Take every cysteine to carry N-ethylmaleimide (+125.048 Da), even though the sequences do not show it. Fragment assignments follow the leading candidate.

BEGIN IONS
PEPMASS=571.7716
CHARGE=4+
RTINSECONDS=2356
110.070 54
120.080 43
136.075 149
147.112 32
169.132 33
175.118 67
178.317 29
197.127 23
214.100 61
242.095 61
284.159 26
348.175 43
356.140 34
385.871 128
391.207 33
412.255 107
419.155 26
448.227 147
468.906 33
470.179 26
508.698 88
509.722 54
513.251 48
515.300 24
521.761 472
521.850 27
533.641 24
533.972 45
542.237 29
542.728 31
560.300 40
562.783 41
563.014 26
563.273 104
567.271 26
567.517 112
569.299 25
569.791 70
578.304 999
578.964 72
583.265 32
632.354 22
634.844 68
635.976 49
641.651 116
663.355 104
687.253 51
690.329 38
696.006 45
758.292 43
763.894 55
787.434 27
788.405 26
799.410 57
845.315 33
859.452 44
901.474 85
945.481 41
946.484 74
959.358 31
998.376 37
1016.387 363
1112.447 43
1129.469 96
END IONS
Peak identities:
175.118  y1
515.300  y4
391.207  y6^2
448.227  y7^2
521.761  y8^2
348.175  y8^3
578.304  y9^2
385.871  y9^3
634.844  y10^2
663.355  y11^2
763.894  y13^2
799.410  y14^2
578.964  y15^3
641.651  y17^3
696.006  y18^3
419.155  b4
687.253  b6
758.292  b7
845.315  b8
959.358  b9
1016.387  b10
508.698  b10^2
1129.469  b11
513.251  y8-NH3^2
569.299  y9-H2O^2
569.791  y9-NH3^2
998.376  b10-H2O
1112.447  b11-NH3
567.271  precursor-H2O^4
567.517  precursor-NH3^4
110.070  immonium H
120.080  immonium F
136.075  immonium Y
Suggested sequence: (pyro)-ESYGMHASNGILFNHESPRR (moderate)

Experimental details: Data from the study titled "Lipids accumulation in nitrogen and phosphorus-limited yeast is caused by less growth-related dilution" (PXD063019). The study's record names Yarrowia lipolytica and Rhodotorula toruloides. The sample: strain: IFO0880; material: cells; method: label-free data-dependent acquisition, Orbitrap Fusion Lumos. The protease used was trypsin. Method used for fragmentation: HCD.